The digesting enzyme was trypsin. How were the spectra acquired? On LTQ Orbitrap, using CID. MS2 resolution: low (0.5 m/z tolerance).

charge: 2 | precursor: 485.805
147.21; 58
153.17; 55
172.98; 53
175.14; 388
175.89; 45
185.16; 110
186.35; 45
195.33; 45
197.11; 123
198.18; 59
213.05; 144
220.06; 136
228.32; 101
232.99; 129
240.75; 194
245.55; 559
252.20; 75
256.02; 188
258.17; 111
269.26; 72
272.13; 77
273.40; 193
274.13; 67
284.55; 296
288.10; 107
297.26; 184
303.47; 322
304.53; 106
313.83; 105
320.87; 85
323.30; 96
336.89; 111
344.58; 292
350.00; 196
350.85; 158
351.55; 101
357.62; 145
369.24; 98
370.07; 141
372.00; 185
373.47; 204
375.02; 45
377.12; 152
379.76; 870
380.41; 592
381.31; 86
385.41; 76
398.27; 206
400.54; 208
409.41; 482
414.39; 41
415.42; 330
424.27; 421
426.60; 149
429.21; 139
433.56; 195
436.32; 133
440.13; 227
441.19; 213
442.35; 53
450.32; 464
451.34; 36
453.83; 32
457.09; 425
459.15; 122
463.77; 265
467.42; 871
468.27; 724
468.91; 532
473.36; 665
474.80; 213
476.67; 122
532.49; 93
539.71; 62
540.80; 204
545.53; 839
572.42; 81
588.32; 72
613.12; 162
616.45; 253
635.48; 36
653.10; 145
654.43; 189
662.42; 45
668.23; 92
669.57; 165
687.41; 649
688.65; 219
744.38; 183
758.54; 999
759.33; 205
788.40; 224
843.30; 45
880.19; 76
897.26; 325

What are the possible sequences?
1. VLAAALEKR (99%)

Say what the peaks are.
* 175.14 = y1
* 303.47 = y2
* 545.53 = y4
* 273.40 = y4++
* 616.45 = y5
* 687.41 = y6
* 758.54 = y7
* 379.76 = y7++
* 213.05 = b2
* 414.39 = y3-H2O
* 195.33 = b2-H2O
* 185.16 = a2